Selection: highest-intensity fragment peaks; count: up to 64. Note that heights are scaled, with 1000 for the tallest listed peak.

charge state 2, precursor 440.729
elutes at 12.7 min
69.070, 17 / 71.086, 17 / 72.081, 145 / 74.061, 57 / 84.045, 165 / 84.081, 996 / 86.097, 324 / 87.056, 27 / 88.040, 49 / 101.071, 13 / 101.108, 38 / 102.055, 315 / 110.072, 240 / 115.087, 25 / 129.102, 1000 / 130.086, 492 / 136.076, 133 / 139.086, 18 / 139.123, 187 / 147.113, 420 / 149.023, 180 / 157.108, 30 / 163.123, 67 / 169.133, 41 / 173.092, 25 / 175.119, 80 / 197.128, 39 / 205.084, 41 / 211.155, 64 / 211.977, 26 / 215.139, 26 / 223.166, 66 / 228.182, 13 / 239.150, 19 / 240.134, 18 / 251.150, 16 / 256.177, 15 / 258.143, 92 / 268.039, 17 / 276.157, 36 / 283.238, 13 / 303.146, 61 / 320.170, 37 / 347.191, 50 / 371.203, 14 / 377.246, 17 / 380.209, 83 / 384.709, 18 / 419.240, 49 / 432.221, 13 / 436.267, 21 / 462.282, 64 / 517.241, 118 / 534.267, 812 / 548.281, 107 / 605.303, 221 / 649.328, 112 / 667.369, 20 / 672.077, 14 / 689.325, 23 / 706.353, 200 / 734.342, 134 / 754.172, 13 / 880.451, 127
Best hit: RVYDAEK, very strong
PTMs: none; Formula: C38H61N11O13; Cleavages seen: 5 of 6; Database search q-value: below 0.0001; Taxon: Schistosoma mansoni; Observed mass: 879.443 Da
Ions assigned: 147.113: y1, 276.157: y2, 347.191: y3, 256.177: b2, 419.240: b3, 534.267: b4, 605.303: b5, 734.342: b6, 129.102: y1-H2O, 130.086: y1-NH3, 258.143: y2-H2O, 239.150: b2-NH3, 517.241: b4-NH3, 228.182: a2, 706.353: a6, 432.221: precursor-NH3^2, 880.451: precursor, 72.081: imm(V), 84.045: imm(E-H2O), 84.081: imm(K-NH3), 88.040: imm(D), 101.108: imm(K), 102.055: imm(E), 136.076: imm(Y)

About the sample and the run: The sample is from Schistosoma mansoni. The sample: material: male posterior third (back end); time: adult, 45 days after mouse infection; sex: male. Cleaved with trypsin.